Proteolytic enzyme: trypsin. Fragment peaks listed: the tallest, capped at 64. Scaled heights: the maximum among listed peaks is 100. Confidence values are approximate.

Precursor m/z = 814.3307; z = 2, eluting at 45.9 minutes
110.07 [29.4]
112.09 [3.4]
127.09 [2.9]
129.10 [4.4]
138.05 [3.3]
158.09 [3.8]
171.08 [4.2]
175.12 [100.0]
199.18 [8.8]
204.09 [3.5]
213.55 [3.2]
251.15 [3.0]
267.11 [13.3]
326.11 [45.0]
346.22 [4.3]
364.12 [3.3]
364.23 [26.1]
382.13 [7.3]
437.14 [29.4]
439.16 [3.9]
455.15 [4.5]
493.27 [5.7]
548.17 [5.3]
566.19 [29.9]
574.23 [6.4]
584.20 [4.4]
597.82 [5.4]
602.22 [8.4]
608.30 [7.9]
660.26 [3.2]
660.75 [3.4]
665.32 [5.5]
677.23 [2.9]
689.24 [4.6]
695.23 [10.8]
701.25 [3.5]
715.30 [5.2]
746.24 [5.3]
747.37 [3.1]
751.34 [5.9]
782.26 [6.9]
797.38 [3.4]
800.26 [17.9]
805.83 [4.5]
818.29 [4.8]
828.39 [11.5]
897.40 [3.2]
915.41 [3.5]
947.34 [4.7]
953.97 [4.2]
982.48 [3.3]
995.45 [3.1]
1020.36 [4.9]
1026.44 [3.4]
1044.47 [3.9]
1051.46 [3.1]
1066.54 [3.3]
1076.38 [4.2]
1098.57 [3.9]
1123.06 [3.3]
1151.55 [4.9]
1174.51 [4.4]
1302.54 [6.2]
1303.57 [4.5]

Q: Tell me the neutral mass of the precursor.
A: 1626.647 Da, where the mass equals 2 times (m/z − 1.00728).

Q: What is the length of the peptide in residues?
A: The peptide is 13 residues long.

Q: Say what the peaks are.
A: 175.12 y1 | 326.11 y2 | 455.15 y3 | 584.20 y4 | 800.26 y6 | 1020.36 y8 | 701.25 y11(2+) | 364.23 b3 | 493.27 b4 | 608.30 b5 | 665.32 b6 | 828.39 b7 | 915.41 b8 | 1044.47 b9 | 1302.54 b11 | 158.09 y1-NH3 | 437.14 y3-H2O | 566.19 y4-H2O | 695.23 y5-H2O | 782.26 y6-H2O | 346.22 b3-H2O | 897.40 b8-H2O | 1026.44 b9-H2O | 199.18 a2 | 251.15 internal-IH | 267.11 internal-HE | 364.12 internal-HED-H2O | 382.13 internal-HED | 439.16 internal-HEDG | 110.07 imm H | 112.09 imm R-NH3

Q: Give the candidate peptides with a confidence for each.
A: IIHEDGYSEEEC[+47.9847]R, probability 90%